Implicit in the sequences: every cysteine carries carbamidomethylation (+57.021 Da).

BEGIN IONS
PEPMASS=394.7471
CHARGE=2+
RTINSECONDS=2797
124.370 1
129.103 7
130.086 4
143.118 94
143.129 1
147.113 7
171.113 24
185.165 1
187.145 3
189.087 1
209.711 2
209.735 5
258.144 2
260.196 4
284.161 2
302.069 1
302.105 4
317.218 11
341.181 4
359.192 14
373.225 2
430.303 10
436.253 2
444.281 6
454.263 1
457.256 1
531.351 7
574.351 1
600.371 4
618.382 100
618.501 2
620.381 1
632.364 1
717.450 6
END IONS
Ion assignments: y1 +K (147.113), y2 +I (260.196), y3 +G (317.218), y4 +L (430.303), y5 +T (531.351), y6 +S (618.382), y7 +V (717.450), b2 +AV (171.113), b3 +S (258.144), b4 +T (359.192), y1-H2O (129.103), y1-NH3 (130.086), y6-H2O (600.371), b4-H2O (341.181), b5-H2O (454.263), a2 (143.118), internal ST (189.087)
Best hit: AVSTLGIK [confident]
Precursor error: -0.9 ppm; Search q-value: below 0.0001; Source protein: Peptide ABC transporter substrate-binding protein (BSQ49_01060, A0A3S6QM83); Protein positions: 150-157; Precursor neutral mass: 787.480 Da; Stretches of unproven order: none

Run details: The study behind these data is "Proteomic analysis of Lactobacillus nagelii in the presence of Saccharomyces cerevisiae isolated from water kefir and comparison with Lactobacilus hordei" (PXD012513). The sample: organism: Liquorilactobacillus hordei; strain: TMW 1.1822; material: whole culture cells; treatment: none (single culture); time: 10 hour; medium: water kefir medium. Enzyme: trypsin. Fragment spectra were generated by HCD and measured on Q Exactive HF.